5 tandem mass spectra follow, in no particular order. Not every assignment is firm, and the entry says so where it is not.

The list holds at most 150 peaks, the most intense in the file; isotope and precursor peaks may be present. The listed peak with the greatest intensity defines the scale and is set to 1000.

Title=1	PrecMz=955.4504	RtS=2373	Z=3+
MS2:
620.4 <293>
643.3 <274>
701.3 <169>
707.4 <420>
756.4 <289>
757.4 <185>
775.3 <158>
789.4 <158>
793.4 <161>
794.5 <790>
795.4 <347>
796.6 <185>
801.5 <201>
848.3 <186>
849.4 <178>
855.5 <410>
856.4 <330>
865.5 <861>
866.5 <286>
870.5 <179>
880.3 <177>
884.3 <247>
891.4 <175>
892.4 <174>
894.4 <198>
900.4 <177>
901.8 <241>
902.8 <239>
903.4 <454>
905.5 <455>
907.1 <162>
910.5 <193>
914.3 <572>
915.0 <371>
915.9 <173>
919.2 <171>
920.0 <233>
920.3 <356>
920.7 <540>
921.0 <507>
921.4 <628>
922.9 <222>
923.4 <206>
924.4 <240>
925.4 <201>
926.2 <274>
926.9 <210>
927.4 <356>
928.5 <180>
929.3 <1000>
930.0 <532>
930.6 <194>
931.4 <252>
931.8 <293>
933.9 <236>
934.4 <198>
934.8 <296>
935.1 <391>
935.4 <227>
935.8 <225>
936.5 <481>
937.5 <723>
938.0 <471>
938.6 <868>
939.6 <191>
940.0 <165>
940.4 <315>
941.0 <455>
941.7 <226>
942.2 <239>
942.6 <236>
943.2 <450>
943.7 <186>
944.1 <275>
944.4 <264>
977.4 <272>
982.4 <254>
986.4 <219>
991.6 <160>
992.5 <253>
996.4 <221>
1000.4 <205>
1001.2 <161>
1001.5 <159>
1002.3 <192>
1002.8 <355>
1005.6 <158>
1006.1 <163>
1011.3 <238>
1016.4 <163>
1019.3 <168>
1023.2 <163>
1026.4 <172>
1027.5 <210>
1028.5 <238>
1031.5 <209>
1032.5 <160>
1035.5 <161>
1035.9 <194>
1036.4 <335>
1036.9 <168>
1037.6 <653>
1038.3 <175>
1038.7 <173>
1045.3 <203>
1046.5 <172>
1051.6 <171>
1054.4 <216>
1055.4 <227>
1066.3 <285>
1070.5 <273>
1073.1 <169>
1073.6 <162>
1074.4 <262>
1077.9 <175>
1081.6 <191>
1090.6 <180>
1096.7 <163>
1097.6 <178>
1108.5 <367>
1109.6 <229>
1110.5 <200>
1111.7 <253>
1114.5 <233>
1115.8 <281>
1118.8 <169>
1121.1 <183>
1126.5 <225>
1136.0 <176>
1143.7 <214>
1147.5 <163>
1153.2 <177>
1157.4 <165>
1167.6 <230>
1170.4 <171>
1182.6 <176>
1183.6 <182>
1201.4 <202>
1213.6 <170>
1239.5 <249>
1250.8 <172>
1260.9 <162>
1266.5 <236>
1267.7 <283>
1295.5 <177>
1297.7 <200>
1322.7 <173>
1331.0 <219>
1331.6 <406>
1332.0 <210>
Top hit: EKLC(+57.02)YVALDFEQEMATAASSSSLE(+57.02)K
Probability: 60%
Also possible: EKLC(+57.02)YVALDFEQEMATAASSSSLEK(+57.02), 10%
Positional isomers that this scan does not fully resolve.
Matched peaks for the leading candidate: 707.4 (y6+), 794.5 (y7+), 865.5 (y8+), 936.5 (y9+), 1037.6 (y10+), 1108.5 (y11+), 1167.6 (y21++), 793.4 (b6+), 914.3 (b15++), 1036.4 (y19++ or b18++), 795.4 (y7+ 13C), 866.5 (y8+ 13C), 1109.6 (y11+ 13C)

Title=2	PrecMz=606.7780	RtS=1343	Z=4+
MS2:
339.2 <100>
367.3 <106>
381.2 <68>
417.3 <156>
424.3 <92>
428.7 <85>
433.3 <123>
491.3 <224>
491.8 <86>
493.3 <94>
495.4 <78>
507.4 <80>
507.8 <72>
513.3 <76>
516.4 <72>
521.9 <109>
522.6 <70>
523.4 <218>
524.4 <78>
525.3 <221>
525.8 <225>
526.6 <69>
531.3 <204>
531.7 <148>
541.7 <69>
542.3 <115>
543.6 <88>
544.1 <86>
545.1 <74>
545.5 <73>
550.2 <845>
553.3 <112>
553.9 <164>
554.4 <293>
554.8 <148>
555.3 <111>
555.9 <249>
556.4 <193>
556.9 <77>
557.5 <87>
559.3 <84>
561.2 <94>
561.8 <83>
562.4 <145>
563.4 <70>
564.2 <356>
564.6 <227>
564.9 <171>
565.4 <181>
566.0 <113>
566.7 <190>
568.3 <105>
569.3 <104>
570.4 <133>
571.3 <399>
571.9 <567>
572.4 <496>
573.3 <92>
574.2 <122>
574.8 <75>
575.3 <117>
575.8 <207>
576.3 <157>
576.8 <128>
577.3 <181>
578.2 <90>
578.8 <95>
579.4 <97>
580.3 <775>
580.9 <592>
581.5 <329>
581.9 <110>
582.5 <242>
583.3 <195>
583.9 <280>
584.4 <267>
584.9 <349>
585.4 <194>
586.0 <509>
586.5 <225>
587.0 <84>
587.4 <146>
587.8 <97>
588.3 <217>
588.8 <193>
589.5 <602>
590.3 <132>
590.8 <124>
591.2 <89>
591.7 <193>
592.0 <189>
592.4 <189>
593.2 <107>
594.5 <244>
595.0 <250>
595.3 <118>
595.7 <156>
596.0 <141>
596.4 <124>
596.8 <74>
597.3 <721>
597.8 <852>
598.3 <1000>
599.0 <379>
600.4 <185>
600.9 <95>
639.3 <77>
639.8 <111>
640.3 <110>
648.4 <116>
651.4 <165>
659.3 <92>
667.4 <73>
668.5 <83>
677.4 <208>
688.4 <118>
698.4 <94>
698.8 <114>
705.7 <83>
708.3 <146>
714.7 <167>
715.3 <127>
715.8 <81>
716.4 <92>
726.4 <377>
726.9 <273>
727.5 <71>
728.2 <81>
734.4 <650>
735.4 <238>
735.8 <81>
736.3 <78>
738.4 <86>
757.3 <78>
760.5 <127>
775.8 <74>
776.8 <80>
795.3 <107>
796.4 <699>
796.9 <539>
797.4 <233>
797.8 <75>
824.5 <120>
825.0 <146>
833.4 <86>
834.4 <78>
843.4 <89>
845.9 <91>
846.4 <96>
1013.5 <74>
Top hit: HQGVM(+15.99)VGMGQKD(+57.02)SYVGDEAQSK
Probability: 25%
Also possible: HQGVM(+15.99)VGM(+57.02)GQKDSYVGDEAQSK, 15%; (+57.02)-HQGVM(+15.99)VGMGQKDSYVGDEAQSK, 10%; HQGVM(+15.99)VGMGQK(+57.02)DSYVGDEAQSK, 5%
Positional isomers that this scan does not fully resolve.
Matched peaks for the leading candidate: 433.3 (y4+), 562.4 (y5+), 677.4 (y6+), 734.4 (y7+), 833.4 (y8+), 796.4 (b14++), 563.4 (y5+ 13C), 735.4 (y7+ 13C)

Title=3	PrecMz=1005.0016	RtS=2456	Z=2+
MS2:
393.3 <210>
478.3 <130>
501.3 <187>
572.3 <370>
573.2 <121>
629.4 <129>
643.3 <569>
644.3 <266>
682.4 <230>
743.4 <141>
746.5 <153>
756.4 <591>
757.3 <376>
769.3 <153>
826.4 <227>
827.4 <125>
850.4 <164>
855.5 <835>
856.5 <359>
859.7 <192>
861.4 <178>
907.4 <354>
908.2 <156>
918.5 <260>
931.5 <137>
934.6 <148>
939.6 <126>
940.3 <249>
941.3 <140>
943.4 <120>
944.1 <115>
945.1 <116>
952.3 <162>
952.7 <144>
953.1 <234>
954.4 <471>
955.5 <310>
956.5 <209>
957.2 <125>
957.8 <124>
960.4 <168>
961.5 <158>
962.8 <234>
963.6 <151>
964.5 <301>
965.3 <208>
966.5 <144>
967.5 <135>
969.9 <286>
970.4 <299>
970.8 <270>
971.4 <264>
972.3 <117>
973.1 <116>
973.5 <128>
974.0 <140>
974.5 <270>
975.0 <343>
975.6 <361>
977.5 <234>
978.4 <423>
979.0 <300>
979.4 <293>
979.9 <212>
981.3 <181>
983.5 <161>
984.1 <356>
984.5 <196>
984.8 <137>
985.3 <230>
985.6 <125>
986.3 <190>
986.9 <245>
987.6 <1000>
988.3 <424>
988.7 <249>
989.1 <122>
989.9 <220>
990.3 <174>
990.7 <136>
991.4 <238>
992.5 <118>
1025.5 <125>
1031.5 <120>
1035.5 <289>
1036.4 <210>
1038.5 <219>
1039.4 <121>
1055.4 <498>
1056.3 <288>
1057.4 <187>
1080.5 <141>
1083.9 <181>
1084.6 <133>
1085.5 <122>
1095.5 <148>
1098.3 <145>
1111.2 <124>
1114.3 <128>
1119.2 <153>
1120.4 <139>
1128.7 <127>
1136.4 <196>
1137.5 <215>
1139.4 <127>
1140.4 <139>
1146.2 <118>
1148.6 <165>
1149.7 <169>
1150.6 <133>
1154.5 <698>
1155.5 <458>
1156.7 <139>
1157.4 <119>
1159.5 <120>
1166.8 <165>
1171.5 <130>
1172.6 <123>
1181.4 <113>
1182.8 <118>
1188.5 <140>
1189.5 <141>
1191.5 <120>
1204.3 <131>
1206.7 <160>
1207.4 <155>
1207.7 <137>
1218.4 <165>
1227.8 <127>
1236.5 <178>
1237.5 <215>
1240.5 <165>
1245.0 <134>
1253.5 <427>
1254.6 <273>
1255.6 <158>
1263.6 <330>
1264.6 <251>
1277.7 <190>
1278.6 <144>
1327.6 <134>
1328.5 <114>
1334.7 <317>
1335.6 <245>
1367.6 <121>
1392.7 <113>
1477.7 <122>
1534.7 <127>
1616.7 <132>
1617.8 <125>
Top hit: VFEVSLADLQND(+57.02)EVAFR
Probability: 25%
Also possible: VFEVSLADLQNDE(+57.02)VAFR, 15%
Positional isomers that this scan does not fully resolve.
Matched peaks for the leading candidate: 393.3 (y3+), 907.4 (y7+), 1035.5 (y8+), 1148.6 (y9+), 1263.6 (y10+), 1334.7 (y11+), 1534.7 (y13+), 746.5 (b7+), 861.4 (b8+), 974.5 (b9+), 1616.7 (b14+), 1084.6 (b10-H2O+), 908.2 (y7+ 13C), 1036.4 (y8+ 13C), 1264.6 (y10+ 13C), 1335.6 (y11+ 13C), 1617.8 (b14+ 13C)

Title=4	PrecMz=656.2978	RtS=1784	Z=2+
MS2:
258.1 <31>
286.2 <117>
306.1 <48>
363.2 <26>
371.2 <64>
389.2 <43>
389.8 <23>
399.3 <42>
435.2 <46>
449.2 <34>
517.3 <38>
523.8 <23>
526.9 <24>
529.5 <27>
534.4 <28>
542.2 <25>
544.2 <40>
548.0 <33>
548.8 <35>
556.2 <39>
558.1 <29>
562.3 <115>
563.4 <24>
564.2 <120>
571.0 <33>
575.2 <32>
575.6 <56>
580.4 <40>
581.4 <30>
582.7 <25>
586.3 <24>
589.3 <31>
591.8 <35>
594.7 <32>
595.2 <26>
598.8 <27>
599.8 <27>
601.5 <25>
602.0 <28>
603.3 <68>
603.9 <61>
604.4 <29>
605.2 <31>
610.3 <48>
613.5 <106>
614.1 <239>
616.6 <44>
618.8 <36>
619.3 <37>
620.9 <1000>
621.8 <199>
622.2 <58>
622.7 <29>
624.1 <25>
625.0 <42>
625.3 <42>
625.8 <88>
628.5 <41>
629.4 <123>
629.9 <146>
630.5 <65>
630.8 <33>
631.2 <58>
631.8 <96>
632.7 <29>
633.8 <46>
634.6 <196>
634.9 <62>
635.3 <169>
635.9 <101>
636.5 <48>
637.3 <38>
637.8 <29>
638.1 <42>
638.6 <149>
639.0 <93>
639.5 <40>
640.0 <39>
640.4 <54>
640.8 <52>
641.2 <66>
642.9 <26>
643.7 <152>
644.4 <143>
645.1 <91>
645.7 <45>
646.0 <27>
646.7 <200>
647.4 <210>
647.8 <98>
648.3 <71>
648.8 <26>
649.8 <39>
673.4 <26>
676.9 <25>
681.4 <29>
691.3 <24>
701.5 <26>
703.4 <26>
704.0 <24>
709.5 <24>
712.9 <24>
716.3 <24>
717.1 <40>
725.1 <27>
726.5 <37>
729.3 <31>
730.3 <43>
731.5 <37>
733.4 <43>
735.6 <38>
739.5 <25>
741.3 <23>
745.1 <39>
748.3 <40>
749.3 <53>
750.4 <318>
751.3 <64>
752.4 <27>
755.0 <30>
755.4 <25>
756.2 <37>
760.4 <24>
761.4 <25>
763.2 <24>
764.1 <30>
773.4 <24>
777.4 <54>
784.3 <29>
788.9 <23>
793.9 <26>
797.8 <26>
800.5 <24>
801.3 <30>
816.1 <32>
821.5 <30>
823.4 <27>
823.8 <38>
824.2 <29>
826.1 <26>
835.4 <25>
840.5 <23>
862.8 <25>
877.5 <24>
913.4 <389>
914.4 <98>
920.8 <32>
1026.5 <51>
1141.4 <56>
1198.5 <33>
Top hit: LGDLYE(+57.02)EEMR
Probability: 70%
Matched peaks: 306.1 (y2+), 435.2 (y3+), 564.2 (y4+), 750.4 (y5+), 913.4 (y6+), 1026.5 (y7+), 1198.5 (y9+), 286.2 (b3+), 399.3 (b4+), 562.3 (b5+), 748.3 (b6+), 877.5 (b7+), 730.3 (b6-H2O+), 258.1 (a3+), 647.4 (prec-H2O++), 563.4 (b5+ 13C), 751.3 (y5+ 13C), 914.4 (y6+ 13C)

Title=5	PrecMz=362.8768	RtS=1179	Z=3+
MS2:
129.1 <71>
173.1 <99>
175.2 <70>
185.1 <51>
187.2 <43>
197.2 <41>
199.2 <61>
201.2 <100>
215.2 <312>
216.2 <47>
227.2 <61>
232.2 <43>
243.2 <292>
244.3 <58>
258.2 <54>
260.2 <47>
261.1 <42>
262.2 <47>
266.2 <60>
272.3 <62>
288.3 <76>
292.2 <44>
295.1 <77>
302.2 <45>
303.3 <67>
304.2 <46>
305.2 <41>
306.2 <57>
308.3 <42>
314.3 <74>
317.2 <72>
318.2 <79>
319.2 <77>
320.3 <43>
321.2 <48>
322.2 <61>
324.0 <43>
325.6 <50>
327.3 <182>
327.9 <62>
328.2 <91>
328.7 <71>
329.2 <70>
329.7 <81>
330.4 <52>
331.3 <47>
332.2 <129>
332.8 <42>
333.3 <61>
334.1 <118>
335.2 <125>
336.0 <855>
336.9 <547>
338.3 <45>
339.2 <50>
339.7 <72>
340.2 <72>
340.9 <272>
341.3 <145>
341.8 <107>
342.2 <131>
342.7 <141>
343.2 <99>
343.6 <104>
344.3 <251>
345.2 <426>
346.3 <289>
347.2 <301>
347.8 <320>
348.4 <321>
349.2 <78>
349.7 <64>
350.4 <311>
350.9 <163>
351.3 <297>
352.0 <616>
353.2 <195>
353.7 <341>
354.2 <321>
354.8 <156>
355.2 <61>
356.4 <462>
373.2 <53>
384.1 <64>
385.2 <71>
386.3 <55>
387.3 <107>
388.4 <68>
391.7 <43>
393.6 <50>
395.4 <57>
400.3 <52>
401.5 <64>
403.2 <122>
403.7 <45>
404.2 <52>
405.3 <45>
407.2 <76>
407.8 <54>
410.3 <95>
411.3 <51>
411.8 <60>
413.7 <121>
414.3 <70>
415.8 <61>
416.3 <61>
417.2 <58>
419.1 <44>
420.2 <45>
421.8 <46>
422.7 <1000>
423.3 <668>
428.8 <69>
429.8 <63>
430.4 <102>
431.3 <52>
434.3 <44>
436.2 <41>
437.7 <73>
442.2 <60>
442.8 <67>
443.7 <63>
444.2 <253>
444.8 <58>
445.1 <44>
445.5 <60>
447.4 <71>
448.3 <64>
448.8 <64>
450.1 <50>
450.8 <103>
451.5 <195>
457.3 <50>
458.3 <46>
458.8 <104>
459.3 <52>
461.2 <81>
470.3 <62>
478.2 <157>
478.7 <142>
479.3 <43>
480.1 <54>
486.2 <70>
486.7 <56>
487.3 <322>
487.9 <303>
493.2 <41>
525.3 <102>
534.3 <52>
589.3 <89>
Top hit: LEAALGEAK(+57.02)K
Probability: 50%
Also possible: LEAALGE(+57.02)AKK, 15%; LEAALGEAKK(+57.02), 5%
Positional isomers that this scan does not fully resolve.
Matched peaks for the leading candidate: 332.2 (y2+), 403.2 (y3+), 589.3 (y5+), 352.0 (y6++), 387.3 (y7++), 422.7 (y8++), 487.3 (y9++), 243.2 (b2+), 215.2 (a2+), 342.7 (b7++ or y6-H2O++)

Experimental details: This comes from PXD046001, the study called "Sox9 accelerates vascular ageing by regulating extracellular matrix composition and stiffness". organism=Homo sapiens. The study asks how Sox9 and cellular senescence shape the composition of the extracellular matrix made by human vascular smooth muscle cells. Decellularized matrix from young primary cells (control or Sox9 overexpression) and from replicatively senescent cells was analysed by label-free proteomics, with two donor isolates per group. Digestion: trypsin. Acquisition was done on Orbitrap Fusion Lumos. Expect fragment mass errors of up to 0.5 m/z.